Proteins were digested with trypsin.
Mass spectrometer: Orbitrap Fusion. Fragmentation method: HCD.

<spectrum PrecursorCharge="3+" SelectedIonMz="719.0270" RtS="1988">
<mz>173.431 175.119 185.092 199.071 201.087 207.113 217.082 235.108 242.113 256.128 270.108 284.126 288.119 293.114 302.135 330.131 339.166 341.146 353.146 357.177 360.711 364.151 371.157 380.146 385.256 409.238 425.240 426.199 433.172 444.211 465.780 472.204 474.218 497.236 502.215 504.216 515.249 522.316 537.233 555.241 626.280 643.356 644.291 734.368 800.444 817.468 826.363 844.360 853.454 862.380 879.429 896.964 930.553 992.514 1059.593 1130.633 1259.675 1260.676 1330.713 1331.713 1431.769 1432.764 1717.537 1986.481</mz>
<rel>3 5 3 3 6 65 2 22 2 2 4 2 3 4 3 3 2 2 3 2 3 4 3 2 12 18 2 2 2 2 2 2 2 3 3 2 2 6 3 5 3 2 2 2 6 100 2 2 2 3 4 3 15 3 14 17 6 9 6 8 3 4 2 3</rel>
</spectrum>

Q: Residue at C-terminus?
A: R, arginine.

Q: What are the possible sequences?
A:
  AYESATTTAEAELPPTHPIR (prob. 99%)

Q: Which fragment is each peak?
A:
  175.119 y1
  199.071 internal ES-18
  201.087 internal AE
  207.113 a2
  217.082 internal ES
  235.108 b2
  270.108 internal ESA-18
  284.126 internal TAE-18
  288.119 internal ESA
  293.114 internal YE
  302.135 internal TAE
  330.131 internal EAE
  360.711 y6^2
  364.151 b3
  380.146 internal YES
  385.256 y3
  409.238 y7^2
  433.172 b4-18
  465.780 y8^2
  522.316 y4
  643.356 internal PPTHPI
  800.444 y7-17
  817.468 y7
  930.553 y8
  1059.593 y9
  1130.633 y10
  1259.675 y11
  1330.713 y12
  1331.713 y12 iso1
  1431.769 y13
  1432.764 y13 iso1

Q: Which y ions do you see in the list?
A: y1, y3, y4, y6, y7, y8, y9, y10, y11, y12 and y13.

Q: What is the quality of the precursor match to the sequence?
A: That is an error of -0.1 ppm, since the calculated m/z is 719.0270.